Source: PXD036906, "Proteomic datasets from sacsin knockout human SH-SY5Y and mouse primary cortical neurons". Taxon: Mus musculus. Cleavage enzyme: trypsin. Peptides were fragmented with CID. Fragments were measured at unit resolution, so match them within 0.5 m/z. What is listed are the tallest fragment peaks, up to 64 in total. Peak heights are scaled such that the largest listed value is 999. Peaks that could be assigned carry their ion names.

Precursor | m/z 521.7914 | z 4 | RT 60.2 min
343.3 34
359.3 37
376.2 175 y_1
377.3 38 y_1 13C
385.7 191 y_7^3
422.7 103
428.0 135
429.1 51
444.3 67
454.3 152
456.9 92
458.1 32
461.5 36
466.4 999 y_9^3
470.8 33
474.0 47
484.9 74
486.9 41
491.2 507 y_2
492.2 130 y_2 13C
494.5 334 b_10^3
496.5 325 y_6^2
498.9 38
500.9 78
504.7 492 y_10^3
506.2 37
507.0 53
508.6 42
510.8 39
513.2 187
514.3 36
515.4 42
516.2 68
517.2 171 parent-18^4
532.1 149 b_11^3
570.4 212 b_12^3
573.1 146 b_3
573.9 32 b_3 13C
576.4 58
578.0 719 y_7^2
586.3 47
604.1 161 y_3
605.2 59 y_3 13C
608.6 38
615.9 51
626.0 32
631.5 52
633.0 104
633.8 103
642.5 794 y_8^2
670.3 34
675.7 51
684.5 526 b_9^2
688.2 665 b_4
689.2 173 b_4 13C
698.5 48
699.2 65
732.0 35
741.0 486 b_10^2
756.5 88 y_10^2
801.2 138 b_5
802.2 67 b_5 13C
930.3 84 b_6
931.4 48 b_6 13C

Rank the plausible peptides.
[TMT6plex]-LTEDLEYHHLLDK[TMT6plex], 0.99